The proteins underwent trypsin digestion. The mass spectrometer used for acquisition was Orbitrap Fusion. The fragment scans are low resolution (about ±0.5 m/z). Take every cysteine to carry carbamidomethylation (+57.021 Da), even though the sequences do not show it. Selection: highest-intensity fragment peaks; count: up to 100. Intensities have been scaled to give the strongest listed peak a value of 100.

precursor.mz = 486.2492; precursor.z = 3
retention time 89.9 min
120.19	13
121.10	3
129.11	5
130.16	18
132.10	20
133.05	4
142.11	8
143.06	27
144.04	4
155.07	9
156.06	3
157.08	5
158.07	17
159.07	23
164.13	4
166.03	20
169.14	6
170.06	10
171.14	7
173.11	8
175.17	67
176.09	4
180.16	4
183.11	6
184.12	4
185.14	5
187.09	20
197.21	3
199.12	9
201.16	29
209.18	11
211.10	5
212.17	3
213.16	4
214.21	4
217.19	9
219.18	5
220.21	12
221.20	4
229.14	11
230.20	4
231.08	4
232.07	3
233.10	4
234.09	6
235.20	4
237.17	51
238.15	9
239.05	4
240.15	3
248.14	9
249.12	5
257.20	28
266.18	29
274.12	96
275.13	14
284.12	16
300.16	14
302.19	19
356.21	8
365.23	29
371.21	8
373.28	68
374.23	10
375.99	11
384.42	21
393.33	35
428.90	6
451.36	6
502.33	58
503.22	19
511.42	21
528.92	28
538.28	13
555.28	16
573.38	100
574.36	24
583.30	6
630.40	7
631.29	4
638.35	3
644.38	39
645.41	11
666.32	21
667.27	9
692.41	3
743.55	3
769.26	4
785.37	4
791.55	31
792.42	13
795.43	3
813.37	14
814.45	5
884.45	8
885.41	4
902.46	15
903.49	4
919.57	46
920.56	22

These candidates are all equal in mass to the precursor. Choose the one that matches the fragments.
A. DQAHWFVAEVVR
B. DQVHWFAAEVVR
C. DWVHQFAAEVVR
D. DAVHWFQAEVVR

Option C.

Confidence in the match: near certain
Peak assignments: Imm-F (120.19), Imm-W (159.07), y1 (175.17), y2-NH3 (257.20), y2 or a2 (274.12), b2-H2O (284.12), b2 (302.19), y3-NH3 (356.21), y3 (373.28), y3 13C (374.23), y4 (502.33), y4 13C (503.22), y9²⁺ (528.92), b4 (538.28), y5 (573.38), y5 13C (574.36), y6 (644.38), y6 13C (645.41), b5 (666.32), b5 13C (667.27), y7 (791.55), y7 13C (792.42), b6-H2O (795.43), b6 (813.37), b6 13C (814.45), b7 (884.45), b7 13C (885.41), y8-NH3 (902.46), y8-NH3 13C (903.49), y8 (919.57), y8 13C (920.56)